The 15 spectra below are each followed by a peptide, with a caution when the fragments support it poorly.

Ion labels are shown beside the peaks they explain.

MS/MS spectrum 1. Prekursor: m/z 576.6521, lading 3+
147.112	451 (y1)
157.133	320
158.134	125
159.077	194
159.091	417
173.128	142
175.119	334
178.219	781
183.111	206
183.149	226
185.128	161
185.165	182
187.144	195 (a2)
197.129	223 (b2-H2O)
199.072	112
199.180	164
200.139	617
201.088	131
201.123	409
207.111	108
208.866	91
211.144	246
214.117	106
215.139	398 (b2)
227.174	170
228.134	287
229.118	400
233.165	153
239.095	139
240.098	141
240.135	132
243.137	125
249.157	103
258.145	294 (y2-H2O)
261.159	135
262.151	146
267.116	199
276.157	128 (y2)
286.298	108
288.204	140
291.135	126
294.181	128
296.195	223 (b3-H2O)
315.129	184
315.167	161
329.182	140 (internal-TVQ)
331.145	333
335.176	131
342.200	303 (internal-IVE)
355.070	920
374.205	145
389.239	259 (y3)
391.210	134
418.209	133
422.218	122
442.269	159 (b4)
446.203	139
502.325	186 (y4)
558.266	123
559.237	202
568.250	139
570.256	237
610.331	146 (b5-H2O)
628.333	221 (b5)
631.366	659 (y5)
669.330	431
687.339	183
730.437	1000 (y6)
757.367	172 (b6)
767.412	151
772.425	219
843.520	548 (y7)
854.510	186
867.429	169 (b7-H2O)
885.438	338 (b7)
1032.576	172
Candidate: LTVQE(+57.02)EQIVELIEK, 65%; alternatively LTVQEE(+57.02)QIVELIEK, 10%
Positional isomers that this scan does not fully resolve.
Observed mass: 1726.934 Da

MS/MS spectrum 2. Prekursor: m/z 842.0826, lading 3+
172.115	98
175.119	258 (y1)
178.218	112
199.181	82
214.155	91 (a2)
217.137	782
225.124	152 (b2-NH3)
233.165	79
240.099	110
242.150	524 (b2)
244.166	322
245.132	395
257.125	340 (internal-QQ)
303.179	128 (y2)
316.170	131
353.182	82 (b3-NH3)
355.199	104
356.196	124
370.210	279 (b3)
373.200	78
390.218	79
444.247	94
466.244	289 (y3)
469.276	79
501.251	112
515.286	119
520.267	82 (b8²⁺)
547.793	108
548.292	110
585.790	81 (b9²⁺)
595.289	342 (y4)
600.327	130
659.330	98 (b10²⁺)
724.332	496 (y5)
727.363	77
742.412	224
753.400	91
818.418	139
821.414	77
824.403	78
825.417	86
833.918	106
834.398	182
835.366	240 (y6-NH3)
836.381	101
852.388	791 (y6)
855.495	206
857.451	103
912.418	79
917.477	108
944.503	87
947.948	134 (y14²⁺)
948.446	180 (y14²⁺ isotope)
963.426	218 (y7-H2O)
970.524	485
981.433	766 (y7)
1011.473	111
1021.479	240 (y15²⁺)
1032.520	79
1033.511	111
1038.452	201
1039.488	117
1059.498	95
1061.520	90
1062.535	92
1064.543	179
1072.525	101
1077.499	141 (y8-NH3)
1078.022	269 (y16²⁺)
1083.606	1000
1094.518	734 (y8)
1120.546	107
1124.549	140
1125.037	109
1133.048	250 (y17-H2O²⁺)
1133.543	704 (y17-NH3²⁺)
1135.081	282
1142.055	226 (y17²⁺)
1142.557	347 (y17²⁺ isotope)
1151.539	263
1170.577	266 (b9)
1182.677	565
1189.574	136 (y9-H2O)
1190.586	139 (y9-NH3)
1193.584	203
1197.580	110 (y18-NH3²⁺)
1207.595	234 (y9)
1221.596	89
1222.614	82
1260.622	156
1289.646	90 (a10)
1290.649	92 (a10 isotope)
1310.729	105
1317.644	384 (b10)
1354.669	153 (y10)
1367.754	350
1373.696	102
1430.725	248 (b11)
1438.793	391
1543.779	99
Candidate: LQQLFNH(+57.02)TMFILEQEEYQR, 65%; alternatively LQQLFNHTM(+57.02)FILEQEEYQR, 10%
Positional isomers that this scan does not fully resolve.
Observed mass: 2523.226 Da

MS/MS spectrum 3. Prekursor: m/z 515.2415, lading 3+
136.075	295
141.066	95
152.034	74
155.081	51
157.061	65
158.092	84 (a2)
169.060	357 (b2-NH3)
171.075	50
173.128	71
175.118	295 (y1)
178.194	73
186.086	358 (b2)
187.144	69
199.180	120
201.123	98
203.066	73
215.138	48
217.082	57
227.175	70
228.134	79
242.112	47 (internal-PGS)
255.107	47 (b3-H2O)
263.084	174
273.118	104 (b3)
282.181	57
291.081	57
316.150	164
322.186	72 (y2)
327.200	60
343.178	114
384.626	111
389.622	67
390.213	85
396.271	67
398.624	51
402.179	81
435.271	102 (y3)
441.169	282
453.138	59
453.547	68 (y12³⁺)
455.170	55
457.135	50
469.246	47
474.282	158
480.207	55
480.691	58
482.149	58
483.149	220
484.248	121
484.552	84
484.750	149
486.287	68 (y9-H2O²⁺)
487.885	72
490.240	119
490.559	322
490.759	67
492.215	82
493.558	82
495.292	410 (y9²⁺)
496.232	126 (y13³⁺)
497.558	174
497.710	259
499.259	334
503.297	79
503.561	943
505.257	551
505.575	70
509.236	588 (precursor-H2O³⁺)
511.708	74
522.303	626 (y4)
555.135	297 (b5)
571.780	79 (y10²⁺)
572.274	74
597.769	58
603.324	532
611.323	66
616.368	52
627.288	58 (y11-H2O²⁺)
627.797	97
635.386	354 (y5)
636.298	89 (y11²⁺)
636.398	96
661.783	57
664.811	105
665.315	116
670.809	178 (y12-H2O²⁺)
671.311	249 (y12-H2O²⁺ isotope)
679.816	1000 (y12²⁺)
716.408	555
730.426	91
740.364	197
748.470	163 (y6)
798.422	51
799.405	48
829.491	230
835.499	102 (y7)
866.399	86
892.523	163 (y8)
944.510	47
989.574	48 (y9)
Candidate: GQSEDPGSLLSLFR and a calcium ion in place of two protons (+37.947 Da), position not fixed by the fragments, 90%
From protein: Amino acid transporter heavy chain SLC3A2 (SLC3A2, P08195)
Taxon: Homo sapiens
Observed mass: 1542.703 Da

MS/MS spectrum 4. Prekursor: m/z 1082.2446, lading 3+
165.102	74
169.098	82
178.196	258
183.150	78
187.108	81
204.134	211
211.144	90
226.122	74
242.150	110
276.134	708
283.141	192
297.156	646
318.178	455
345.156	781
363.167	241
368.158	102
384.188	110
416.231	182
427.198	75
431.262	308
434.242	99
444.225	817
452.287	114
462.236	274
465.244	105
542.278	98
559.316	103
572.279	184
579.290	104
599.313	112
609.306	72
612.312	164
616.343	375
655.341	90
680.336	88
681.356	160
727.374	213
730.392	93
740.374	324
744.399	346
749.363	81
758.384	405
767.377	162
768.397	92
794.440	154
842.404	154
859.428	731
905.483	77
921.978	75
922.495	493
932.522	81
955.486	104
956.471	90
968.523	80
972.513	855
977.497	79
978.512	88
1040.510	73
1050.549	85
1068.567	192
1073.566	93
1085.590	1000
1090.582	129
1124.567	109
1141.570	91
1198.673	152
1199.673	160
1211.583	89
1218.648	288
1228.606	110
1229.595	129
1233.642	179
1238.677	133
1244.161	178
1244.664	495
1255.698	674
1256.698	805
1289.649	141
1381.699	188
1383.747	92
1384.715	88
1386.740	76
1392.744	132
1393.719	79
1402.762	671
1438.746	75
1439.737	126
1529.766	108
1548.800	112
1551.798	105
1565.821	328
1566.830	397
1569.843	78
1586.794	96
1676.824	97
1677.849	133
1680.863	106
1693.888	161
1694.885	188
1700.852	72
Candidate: no reliable match
Observed mass: 3243.712 Da

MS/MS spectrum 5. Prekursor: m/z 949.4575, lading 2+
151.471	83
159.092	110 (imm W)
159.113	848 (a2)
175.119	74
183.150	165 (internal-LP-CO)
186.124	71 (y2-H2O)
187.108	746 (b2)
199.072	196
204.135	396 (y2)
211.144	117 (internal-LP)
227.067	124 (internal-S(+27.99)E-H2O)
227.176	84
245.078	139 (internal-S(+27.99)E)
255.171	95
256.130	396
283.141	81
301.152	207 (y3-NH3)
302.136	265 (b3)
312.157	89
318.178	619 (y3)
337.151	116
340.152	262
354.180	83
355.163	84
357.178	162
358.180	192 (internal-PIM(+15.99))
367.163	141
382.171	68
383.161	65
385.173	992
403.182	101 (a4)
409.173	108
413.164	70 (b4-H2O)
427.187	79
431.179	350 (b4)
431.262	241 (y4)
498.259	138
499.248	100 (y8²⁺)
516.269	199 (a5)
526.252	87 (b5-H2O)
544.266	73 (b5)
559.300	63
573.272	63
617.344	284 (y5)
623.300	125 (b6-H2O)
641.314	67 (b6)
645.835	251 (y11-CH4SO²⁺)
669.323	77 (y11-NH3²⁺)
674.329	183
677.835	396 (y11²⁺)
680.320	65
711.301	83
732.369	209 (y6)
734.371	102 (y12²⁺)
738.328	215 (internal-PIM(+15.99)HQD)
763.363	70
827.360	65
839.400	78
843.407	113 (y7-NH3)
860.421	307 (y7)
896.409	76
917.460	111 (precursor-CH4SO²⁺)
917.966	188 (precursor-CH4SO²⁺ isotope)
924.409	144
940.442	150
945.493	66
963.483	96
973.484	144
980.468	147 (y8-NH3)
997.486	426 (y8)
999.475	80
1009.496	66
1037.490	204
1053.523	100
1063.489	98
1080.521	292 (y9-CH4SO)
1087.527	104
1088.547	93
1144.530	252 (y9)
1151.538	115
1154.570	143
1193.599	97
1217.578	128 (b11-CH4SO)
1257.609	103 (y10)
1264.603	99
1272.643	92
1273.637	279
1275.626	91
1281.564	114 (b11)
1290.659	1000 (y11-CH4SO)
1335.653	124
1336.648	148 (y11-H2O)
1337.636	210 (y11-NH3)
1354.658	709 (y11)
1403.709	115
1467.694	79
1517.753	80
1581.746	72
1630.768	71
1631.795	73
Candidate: SVS(+27.99)ELPIM(+15.99)HQDWLNGK, 70%; alternatively (+27.99)-SVSELPIM(+15.99)HQDWLNGK, 15%
Positional isomers that this scan does not fully resolve.
Observed mass: 1896.900 Da

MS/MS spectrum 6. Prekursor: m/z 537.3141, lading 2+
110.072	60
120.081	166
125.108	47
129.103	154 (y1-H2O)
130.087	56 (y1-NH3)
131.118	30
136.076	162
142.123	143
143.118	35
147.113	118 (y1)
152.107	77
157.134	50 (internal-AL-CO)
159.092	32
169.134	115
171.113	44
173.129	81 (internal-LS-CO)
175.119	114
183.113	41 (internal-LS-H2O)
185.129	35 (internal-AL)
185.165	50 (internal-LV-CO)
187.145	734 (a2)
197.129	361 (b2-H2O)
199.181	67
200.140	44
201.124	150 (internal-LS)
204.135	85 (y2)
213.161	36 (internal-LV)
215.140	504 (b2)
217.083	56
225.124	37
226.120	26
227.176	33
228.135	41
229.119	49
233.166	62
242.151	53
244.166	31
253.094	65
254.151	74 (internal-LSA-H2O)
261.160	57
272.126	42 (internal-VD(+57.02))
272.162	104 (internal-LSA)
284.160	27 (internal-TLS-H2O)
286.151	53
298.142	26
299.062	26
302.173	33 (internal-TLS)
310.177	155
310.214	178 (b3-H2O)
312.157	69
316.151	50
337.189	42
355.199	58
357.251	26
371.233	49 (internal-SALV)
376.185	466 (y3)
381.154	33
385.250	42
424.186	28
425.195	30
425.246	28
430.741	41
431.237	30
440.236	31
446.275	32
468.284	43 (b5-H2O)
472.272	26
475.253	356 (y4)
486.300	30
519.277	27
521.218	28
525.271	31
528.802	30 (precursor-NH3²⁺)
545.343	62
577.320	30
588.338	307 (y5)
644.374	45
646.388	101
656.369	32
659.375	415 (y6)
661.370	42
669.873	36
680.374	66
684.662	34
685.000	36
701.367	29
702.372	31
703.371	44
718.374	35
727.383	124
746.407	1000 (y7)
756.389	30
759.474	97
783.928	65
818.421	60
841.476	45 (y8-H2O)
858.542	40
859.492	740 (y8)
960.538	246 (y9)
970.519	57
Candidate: LTLSALVD(+57.02)GK, 75%
Observed mass: 1072.614 Da

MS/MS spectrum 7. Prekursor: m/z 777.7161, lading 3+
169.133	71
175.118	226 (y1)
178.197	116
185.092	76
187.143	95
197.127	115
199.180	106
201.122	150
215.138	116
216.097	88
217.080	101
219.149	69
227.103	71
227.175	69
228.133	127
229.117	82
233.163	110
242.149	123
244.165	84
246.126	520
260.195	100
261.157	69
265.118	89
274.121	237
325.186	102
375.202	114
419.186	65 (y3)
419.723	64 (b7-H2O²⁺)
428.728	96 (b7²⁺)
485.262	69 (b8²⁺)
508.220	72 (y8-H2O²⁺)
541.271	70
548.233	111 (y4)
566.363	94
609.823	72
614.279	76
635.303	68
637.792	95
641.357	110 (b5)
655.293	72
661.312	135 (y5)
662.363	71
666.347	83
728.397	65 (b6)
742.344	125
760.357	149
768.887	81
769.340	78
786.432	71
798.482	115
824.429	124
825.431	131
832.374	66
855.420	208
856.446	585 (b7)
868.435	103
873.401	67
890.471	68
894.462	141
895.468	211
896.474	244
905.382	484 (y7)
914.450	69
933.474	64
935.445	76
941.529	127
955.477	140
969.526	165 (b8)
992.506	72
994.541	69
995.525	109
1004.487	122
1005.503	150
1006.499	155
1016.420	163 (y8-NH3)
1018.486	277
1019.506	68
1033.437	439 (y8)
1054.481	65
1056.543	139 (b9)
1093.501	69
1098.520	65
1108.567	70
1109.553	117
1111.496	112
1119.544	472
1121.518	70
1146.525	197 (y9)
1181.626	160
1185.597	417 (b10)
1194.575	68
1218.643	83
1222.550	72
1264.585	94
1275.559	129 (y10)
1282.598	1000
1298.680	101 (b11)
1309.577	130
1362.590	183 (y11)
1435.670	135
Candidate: IRELESQISELQEDLES(+27.99)ER, 90%
Formula: C96H159N27O40
Bond coverage: 12 of 18
From protein: Myosin-9 (MYH9, P35579)
Taxon: Homo sapiens
Observed mass: 2330.126 Da
Order not fixed by the main ion series: I1-E5, E13-D14, S17-E18

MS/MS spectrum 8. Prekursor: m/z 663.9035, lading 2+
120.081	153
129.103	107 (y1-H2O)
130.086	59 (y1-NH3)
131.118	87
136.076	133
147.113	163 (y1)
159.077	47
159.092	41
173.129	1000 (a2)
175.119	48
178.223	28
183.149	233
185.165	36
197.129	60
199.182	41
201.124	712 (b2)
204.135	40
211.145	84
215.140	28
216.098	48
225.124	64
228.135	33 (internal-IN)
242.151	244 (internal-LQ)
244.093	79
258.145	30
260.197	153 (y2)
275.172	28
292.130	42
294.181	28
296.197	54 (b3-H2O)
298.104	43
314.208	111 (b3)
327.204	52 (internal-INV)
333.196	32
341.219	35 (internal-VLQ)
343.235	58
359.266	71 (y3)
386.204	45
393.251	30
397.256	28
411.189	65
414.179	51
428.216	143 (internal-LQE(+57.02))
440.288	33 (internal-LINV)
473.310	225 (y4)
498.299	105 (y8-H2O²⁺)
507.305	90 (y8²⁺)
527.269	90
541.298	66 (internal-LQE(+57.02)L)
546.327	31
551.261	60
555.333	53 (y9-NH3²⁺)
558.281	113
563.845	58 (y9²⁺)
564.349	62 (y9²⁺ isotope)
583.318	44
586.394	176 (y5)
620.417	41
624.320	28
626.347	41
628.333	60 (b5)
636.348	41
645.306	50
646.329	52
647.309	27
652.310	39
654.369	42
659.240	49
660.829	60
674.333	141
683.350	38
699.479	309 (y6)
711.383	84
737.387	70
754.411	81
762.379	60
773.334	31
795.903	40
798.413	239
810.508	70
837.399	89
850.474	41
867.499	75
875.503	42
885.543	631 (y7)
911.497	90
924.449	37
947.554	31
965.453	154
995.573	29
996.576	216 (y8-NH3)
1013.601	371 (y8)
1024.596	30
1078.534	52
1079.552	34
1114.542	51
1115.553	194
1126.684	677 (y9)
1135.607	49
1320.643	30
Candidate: TVLQE(+57.02)LINVLK, 90%
Formula: C60H107N15O18
Bond coverage: 9 of 10
From protein: Kinesin-like protein KIF11 (KIF11, P52732)
Taxon: Homo sapiens
Observed mass: 1325.792 Da
Order not fixed by the main ion series: T1-V2

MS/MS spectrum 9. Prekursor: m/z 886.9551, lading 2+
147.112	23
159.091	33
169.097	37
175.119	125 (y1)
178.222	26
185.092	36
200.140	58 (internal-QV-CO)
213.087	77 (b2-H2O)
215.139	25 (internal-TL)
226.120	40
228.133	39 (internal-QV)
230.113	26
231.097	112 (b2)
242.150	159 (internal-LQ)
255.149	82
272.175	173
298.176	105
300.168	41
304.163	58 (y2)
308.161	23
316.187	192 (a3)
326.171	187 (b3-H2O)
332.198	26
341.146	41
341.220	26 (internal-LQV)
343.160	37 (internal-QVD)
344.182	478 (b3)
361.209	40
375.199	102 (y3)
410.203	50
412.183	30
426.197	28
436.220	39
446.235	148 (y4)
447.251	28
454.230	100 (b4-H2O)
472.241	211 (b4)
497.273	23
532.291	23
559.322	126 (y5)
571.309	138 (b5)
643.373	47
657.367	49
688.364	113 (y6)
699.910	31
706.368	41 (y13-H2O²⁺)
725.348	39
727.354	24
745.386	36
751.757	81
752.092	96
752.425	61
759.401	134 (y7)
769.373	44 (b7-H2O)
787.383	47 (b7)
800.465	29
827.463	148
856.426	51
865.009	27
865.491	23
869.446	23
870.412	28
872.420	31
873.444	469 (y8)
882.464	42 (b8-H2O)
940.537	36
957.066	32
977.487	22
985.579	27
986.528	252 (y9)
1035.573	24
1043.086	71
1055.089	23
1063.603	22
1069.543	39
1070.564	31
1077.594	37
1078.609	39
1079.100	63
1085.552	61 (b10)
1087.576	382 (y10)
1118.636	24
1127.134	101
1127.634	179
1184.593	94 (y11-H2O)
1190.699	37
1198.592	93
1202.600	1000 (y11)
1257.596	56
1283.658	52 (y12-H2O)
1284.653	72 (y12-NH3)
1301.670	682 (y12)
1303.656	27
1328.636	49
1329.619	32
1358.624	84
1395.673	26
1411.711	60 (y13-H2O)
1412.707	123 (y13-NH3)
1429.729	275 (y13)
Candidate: (+27.99)-TTLQVDTLNAELAAER, 85%
Formula: C74H125N21O29
Bond coverage: 14 of 15
From protein: Myosin-10 (MYH10, P35580)
Taxon: Homo sapiens
Observed mass: 1771.896 Da
Order not fixed by the main ion series: T1-T2

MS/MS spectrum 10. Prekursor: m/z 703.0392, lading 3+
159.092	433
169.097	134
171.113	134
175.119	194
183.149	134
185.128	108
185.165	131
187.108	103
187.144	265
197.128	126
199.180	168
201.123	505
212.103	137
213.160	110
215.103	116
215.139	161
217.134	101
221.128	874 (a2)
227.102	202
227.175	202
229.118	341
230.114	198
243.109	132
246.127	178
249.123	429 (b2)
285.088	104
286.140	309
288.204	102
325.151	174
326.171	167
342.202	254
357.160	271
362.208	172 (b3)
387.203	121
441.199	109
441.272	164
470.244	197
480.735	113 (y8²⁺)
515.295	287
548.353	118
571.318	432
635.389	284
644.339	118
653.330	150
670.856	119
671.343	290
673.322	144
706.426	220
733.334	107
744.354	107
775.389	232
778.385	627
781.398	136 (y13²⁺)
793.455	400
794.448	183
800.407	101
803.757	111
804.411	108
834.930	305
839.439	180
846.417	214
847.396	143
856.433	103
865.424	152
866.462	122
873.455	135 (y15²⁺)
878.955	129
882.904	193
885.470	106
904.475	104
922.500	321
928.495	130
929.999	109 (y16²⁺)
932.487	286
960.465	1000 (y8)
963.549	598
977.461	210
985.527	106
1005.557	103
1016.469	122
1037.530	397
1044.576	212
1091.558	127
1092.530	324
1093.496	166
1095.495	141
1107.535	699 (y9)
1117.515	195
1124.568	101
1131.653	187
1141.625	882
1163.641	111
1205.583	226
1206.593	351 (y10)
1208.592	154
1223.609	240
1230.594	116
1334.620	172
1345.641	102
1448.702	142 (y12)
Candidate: TFLALINQVFPAEED(+57.02)SKK, 10%; alternatively TFLALINQVFPAEE(+57.02)DSKK, 10%; alternatively TFLALINQVFPAE(+57.02)EDSKK, 10%; alternatively TFLALINQVFPAEEDSKK(+57.02), 5%
Positional isomers that this scan does not fully resolve.
Observed mass: 2106.096 Da

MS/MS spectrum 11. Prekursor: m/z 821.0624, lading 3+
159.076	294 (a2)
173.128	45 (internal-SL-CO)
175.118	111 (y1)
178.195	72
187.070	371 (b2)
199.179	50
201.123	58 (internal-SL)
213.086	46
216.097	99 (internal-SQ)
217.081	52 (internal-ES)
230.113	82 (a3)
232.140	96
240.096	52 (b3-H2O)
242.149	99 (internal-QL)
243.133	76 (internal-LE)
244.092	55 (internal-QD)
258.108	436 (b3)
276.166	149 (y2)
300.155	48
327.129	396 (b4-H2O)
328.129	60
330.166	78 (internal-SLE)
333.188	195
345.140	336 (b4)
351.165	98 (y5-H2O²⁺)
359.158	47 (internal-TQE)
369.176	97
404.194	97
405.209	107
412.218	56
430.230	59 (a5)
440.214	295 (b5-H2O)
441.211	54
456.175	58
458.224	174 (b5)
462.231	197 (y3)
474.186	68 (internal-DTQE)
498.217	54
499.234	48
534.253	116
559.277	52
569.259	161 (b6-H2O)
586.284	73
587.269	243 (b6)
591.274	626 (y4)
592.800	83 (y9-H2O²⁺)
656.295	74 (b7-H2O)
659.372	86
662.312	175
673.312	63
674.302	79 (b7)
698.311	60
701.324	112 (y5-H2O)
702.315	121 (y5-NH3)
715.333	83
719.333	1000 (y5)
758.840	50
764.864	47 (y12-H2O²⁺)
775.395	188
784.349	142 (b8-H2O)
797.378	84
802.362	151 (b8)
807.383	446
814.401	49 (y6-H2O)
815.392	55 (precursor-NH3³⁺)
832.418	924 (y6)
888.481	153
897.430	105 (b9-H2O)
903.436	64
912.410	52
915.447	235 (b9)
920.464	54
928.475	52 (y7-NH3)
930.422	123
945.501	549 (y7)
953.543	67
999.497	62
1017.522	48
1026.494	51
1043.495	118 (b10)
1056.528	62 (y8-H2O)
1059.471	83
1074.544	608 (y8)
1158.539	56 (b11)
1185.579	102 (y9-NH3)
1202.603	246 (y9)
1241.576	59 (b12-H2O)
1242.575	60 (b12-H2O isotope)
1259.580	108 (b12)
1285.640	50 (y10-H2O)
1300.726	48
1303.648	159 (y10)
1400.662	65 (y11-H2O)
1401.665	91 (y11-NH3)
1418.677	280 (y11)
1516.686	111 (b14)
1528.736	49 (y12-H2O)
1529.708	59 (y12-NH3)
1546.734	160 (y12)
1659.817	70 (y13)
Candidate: DAASLESQLQDTQELLQEE(+57.02)TR, 55%; alternatively DAASLESQLQDTQELLQE(+57.02)ETR, 15%
Positional isomers that this scan does not fully resolve.
Observed mass: 2460.165 Da

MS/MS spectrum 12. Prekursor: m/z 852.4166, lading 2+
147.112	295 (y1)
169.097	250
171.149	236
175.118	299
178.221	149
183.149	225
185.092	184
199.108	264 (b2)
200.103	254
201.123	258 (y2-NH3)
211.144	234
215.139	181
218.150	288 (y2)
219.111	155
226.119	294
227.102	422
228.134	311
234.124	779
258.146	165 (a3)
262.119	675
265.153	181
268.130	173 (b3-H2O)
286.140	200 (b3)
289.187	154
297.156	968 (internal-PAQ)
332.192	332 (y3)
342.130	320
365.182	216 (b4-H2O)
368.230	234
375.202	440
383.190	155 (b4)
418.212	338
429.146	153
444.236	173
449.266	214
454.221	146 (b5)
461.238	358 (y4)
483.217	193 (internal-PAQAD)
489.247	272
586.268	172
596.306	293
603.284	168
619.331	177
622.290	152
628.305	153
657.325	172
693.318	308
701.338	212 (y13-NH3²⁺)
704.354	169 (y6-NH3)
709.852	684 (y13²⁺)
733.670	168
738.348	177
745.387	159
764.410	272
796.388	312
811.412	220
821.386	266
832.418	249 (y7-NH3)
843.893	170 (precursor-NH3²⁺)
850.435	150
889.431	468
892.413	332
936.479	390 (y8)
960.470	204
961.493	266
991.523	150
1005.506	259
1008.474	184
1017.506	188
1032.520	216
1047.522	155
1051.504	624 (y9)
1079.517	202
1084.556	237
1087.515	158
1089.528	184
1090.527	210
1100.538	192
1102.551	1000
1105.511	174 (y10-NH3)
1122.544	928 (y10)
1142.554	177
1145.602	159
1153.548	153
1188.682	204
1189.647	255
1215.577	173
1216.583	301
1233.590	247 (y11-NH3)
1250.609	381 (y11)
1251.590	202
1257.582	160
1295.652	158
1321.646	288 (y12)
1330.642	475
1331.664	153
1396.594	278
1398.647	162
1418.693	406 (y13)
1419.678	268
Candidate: (+27.99)-GLSPAQADSQFLENAK, 85%
Formula: C73H114N20O27
Bond coverage: 11 of 15
From protein: Band 4.1-like protein 2 (EPB41L2, O43491)
Taxon: Homo sapiens
Observed mass: 1702.819 Da
Order not fixed by the main ion series: G1-L2, S9-L12

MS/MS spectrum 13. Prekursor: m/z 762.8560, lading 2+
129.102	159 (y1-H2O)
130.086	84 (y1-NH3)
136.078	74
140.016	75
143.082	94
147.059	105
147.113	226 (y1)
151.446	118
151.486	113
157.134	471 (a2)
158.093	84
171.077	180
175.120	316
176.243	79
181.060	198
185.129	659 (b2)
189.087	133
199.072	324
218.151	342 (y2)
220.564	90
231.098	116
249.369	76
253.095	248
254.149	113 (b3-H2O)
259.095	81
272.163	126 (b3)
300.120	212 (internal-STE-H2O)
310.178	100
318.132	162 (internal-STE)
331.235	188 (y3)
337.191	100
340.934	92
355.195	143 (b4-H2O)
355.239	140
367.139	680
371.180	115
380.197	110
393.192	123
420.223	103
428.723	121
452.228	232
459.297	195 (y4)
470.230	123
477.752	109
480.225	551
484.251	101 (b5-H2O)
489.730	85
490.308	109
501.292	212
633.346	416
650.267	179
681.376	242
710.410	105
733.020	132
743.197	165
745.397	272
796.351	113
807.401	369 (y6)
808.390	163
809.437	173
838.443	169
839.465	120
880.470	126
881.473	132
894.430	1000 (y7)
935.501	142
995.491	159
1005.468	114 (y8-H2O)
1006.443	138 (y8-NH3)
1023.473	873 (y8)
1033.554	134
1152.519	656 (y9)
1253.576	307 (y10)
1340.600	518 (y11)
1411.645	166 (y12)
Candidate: LASTEESM(+57.02)C(+57.02)QLAK, 75%
Observed mass: 1523.697 Da

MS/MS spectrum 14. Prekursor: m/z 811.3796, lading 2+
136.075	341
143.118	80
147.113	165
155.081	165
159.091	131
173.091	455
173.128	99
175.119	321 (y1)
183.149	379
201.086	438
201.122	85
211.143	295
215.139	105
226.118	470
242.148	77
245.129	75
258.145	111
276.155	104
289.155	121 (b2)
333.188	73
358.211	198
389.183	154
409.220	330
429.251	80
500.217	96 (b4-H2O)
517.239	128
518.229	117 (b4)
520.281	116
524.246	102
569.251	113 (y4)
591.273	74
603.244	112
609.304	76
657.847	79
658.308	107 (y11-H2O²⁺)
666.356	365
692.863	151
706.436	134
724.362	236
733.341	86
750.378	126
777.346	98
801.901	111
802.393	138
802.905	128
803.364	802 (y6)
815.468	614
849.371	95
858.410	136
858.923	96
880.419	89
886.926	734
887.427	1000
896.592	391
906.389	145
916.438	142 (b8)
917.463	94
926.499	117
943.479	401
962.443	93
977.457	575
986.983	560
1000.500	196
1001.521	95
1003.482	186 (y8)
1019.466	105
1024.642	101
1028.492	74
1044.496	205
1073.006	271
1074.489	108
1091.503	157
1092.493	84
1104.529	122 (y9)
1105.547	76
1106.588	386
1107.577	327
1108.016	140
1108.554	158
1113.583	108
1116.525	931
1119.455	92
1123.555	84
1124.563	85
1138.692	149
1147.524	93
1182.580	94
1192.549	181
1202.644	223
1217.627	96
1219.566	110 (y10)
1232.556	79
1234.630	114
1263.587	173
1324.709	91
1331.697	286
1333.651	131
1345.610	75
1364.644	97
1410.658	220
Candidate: (+27.99)-FLNDTSLPHSC(+57.02)FR, 30%
Observed mass: 1620.745 Da

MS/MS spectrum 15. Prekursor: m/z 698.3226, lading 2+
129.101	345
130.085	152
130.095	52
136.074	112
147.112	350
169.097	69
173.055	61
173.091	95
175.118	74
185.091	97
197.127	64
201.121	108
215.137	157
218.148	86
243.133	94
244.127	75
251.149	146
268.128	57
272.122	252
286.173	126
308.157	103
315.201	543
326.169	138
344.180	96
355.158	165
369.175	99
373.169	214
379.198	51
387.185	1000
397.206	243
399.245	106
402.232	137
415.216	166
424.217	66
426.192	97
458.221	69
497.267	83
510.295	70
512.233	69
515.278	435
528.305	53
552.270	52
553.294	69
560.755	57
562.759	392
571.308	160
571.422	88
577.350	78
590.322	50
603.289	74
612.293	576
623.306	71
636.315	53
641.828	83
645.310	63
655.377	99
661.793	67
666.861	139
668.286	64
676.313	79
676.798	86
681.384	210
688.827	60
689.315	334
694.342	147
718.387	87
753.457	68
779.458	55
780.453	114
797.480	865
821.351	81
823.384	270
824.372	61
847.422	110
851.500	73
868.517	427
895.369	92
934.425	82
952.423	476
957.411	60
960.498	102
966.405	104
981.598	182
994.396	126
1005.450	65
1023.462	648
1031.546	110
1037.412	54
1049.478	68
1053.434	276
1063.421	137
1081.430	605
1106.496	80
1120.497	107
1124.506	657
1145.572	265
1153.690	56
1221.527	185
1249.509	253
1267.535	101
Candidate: no confident match
Observed mass: 1394.631 Da

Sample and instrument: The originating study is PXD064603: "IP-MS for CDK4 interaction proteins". The sample material stems from Homo sapiens. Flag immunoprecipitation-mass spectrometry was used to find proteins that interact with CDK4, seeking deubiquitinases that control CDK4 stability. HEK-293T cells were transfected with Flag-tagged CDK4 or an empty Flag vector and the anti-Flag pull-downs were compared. Conditions of this sample: strain: HEK-293T; material: cells; genotype: Flag empty vector; treatment: anti-Flag immunoprecipitation; time: 48 h after transfection; extract: Flag M2-agarose pull-down, SDS-PAGE. Digested with trypsin. Instrument and fragmentation method: Orbitrap Fusion Lumos, HCD.